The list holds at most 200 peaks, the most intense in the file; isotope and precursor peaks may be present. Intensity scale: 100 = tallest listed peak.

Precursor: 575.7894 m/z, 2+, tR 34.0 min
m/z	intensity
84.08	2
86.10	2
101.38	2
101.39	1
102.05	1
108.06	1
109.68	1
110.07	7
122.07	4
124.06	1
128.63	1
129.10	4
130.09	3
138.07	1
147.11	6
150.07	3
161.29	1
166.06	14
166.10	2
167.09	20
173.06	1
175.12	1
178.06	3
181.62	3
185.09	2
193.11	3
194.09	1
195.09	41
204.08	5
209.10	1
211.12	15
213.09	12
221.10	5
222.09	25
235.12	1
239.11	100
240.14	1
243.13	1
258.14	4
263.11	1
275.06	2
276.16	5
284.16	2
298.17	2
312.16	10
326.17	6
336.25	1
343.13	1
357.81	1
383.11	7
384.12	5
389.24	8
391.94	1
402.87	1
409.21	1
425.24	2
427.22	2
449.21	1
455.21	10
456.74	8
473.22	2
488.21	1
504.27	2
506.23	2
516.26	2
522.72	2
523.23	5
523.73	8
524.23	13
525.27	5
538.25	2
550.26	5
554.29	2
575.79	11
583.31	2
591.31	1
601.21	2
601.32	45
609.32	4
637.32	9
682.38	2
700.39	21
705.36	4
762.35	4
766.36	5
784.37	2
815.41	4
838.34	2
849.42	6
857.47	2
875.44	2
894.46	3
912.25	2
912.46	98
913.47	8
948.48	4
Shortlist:
1. THPDVPDIEK (99%)
PTMs: none; Formula: C50H79N13O18; Theoretical neutral mass: 1149.5666 Da; Mass error: -2.0 ppm; Source protein: 26S proteasome non-ATPase regulatory subunit 6 homolog (RPN7, Q93Y35); Location: 23-32; Species: Arabidopsis thaliana; Termini: one end was not made by the enzyme
Labelled peaks:
- K-NH3 immonium, 84.08
- L/I immonium, 86.10
- E immonium, 102.05
- H immonium, 110.07
- y1-H2O, 129.10
- y1-NH3, 130.09
- y1, 147.11
- int(PD-CO), 185.09
- a2, 211.12
- int(PD), 213.09
- b2-H2O, 221.10
- int(HP), 235.12
- b2, 239.11
- int(IE), 243.13
- y2-H2O, 258.14
- y2, 276.16
- int(PDV), 312.16
- int(PDI), 326.17
- y3, 389.24
- int(PDVP), 409.21
- int(VPDI), 425.24
- int(HPDV), 449.21
- int(PDIE), 455.21
- y8 2+, 456.74
- y4, 504.27
- y9-H2O 2+, 516.26
- int(PDVPD), 524.23
- y9 2+, 525.27
- b5, 550.26
- precursor 2+, 575.79
- y5-H2O, 583.31
- y5, 601.32
- int(PDVPDI), 637.32
- y6-H2O, 682.38
- y6, 700.39
- b7, 762.35
- y7, 815.41
- y8-H2O, 894.46
- y8, 912.46
- y8 M+1, 913.47

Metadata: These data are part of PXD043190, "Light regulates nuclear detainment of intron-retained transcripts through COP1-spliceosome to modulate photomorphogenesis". The sample was prepared from Arabidopsis thaliana. Sample details: genotype: DCS1 overexpression (YFP tag); treatment: immunoprecipitation bait DCS1 (YFP tag). Digestion: trypsin. Instrument and fragmentation method: Orbitrap Fusion, HCD.